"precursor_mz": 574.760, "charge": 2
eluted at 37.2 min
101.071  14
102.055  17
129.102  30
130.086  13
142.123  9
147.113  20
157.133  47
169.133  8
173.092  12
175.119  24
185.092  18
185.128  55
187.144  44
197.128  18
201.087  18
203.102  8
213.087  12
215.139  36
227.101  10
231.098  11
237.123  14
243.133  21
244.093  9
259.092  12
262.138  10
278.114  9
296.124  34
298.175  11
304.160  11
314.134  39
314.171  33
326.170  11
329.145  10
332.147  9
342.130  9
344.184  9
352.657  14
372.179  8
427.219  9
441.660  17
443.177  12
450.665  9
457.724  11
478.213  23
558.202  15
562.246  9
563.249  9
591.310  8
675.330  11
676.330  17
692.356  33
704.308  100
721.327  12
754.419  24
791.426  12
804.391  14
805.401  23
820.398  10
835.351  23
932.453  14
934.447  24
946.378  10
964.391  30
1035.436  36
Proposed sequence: IAEMPESEDK
Estimated probability: 99%
Modified residues: none; Chemical formula: C47H77N11O20S; Intensity explained: 46%; From protein: Testis-expressed protein 11 (TEX11, Q8IYF3); Position in protein: 590-599; Taxon: Homo sapiens; Neutral mass: 1147.505 Da
Peak annotations: 102.06 -> immonium E, 129.10 -> y1-H2O, 130.09 -> y1-NH3, 147.11 -> y1, 157.13 -> a2, 185.13 -> b2, 262.14 -> y2, 296.12 -> int PES-H2O, 314.13 -> int PES, 314.17 -> b3, 352.66 -> y6(2+), 443.18 -> int PESE, 478.21 -> y4, 558.20 -> int PESED, 704.31 -> y6, 835.35 -> y7, 946.38 -> y8-H2O, 964.39 -> y8, 1035.44 -> y9

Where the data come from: Organism of origin: Homo sapiens. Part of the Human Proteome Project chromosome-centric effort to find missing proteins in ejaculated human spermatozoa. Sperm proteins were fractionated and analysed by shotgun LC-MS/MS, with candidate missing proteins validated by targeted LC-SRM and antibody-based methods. Sample conditions: material: ejaculated spermatozoa. The peptides result from digestion with trypsin. The experiment used HCD for fragmentation.